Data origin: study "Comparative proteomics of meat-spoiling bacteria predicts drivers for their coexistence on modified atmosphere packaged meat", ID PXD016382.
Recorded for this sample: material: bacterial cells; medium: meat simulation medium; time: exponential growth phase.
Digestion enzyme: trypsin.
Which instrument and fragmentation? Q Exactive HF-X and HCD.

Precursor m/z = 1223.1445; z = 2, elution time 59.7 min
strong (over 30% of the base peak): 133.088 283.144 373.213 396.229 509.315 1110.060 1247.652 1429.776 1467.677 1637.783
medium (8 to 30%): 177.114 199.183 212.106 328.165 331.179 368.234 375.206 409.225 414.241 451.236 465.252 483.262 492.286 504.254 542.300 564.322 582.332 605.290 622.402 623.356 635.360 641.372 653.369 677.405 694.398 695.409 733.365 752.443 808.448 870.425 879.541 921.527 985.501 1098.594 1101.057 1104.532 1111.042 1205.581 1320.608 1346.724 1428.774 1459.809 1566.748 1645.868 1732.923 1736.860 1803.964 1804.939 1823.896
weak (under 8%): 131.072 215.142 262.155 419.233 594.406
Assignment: LLPNALSVAVFDTSFHQTMPEK, 99%
Modified residues: none
Precursor error: +13.7 ppm
Backbone bonds with an ion: 14 of 21
Order taken from the database: P3-A5, S14-F15, Q17-T18, P20-K22
Peak annotations:
| m/z | ion |
|---|---|
| 1110.06 | y20(2+) |
| 283.14 | internal PNA |
| 373.21 | y3 |
| 396.23 | internal LPNA |
| 1637.78 | y14 |
| 1467.68 | y12 |
| 509.32 | b5 |
| 1566.75 | y13 |
| 1205.58 | y10 |
| 1320.61 | y11 |
| 1823.90 | y16 |
| 622.40 | b6 |
| 870.43 | y7 |
| 483.26 | internal PNALS |
| 1736.86 | y15 |
| 733.37 | y6 |
| 504.25 | y4 |
| 199.18 | a2 |
| 492.29 | b5-NH3 |
| 1101.06 | y20-H2O(2+) |
| 582.33 | internal PNALSV |
| 1104.53 | y9 |
| 879.54 | b9 |
| 594.41 | a6 |
Another precursor seems to contribute: TLAQQVASGEIVPNDINATLFSR (2+, m/z 1222.67): b2 215.14, y2 262.16, y3 409.23, b4 414.24, b5 542.30, y5 623.36, b6 641.37, y6 694.40, y8 921.53, b11 1098.59, y11 1247.65, y12 1346.72, y13 1459.81, y15 1645.87